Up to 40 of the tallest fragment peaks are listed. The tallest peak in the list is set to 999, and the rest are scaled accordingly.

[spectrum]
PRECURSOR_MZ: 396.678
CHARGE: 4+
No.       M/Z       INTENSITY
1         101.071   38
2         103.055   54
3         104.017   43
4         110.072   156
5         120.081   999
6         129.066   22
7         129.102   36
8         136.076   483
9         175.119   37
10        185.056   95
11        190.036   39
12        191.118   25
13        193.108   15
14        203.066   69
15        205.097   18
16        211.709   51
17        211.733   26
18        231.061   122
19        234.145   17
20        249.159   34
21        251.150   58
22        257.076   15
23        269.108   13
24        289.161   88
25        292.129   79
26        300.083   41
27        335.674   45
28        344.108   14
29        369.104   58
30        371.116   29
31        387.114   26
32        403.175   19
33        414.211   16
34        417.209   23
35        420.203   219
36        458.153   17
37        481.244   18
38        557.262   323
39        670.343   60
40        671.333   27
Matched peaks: 175.12 y1; 289.16 y3; 420.20 y4; 557.26 y5; 670.34 y6; 335.67 y6++; 417.21 y7++; 481.24 y9++; 231.06 b2; 403.18 y4-NH3; 300.08 b3-H2O; 387.11 b4-H2O; 458.15 b5-H2O; 203.07 a2; 101.07 int. GA-CO; 129.07 int. GA; 205.10 int. FG; 251.15 int. LH; 269.11 int. HM; 292.13 int. GAY; 414.21 int. YLH; 110.07 imm(H); 120.08 imm(F); 136.08 imm(Y)
Ranked matches: {"DDSSAFGAYLHMGGR": "99%"}
Modifications: none
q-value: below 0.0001
Measured neutral mass: 1582.683 Da
Order not shown by the fragments: S3-F6, G7-A8

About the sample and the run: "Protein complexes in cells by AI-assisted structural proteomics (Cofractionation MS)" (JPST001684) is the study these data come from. Species sampled: Bacillus subtilis subsp. subtilis str. 168. Sample conditions: strain: 168. The proteins underwent trypsin digestion. Measurements were performed with Q Exactive as the instrument.